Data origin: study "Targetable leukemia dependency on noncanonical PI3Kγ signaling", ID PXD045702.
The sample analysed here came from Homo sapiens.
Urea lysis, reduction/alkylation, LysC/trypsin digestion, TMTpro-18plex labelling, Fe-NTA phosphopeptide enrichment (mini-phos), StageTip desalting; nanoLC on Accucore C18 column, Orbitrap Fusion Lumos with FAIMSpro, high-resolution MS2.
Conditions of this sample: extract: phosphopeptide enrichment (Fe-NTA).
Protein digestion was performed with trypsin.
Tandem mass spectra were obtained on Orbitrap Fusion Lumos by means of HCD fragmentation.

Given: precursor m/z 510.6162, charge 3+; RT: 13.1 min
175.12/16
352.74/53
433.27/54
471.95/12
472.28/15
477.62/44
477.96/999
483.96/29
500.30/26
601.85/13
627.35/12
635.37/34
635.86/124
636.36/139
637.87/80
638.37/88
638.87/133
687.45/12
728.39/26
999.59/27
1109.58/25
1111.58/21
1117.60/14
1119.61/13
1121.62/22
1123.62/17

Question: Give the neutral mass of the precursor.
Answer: Using (m/z − 1.00728) × 3, the mass is 1528.827 Da.

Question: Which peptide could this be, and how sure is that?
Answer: (tmtpro)-QPS(ph)EPK(tmtpro)R
Reliability: 95%

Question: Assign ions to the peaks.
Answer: y1 175.12, y3^2 352.74, b1 433.27, precursor-H3PO4^3 477.96, y6-H3PO4^2 500.30, y3-NH3 687.45, b4-H3PO4 728.39, y6-H3PO4 999.59

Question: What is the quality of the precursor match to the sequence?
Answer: Error +0.5 ppm vs. calculated m/z 510.6159.